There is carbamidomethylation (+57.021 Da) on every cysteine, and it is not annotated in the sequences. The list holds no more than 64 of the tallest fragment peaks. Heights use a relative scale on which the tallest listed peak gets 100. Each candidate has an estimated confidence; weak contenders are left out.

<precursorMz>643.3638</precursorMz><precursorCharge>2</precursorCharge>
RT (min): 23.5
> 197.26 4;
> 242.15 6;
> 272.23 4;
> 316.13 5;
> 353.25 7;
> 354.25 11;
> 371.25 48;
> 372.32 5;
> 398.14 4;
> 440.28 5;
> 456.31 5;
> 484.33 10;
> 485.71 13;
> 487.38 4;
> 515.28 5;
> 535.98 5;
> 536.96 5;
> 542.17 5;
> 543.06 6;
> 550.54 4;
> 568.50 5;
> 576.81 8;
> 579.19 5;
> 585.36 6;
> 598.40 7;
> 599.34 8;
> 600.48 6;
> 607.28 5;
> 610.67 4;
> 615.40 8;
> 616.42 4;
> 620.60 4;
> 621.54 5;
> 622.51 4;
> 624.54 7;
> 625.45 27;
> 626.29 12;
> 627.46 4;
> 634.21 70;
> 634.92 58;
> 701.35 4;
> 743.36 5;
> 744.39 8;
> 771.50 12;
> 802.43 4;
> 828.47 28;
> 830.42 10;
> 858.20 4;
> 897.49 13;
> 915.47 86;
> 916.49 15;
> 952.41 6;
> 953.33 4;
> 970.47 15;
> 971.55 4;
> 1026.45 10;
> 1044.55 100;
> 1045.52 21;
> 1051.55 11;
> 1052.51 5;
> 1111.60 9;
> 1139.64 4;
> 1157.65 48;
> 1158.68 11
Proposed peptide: KIESGEGTIPVR
Confidence: very high
Also possible: none in contention
Modifications: none
Elemental formula: C55H96N16O19
Monoisotopic mass: 1284.7038 Da
Share of listed intensity explained: 65%
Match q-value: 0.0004
Neutral mass: 1284.713 Da
Specificity: one end was not made by the enzyme
Order taken from the database: E6-G7, I9-V11
Assigned peaks: {"b2": 242.15, "b3-NH3 or y3-NH3": 354.25, "y3 or b3": 371.25, "b4-H2O": 440.28, "y4": 484.33, "a5": 487.38, "b5": 515.28, "y5": 585.36, "y6-NH3": 625.45, "precursor-H2O++": 634.21, "b7": 701.35, "y7": 771.50, "b8": 802.43, "y8": 828.47, "b9-H2O or y9-H2O": 897.49, "y9": 915.47, "y9 iso1": 916.49, "y10-H2O": 1026.45, "y10": 1044.55, "y10 iso1": 1045.52, "b11": 1111.60, "y11-H2O": 1139.64, "y11": 1157.65, "y11 iso1": 1158.68}

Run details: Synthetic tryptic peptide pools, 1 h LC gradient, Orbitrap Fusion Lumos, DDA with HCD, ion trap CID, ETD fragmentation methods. Conditions of this sample: run type: standard; material: synthetic tryptic peptide pool. Fragmentation used: CID. Expect fragment mass errors of up to 0.5 m/z. The peptides are synthetic standards.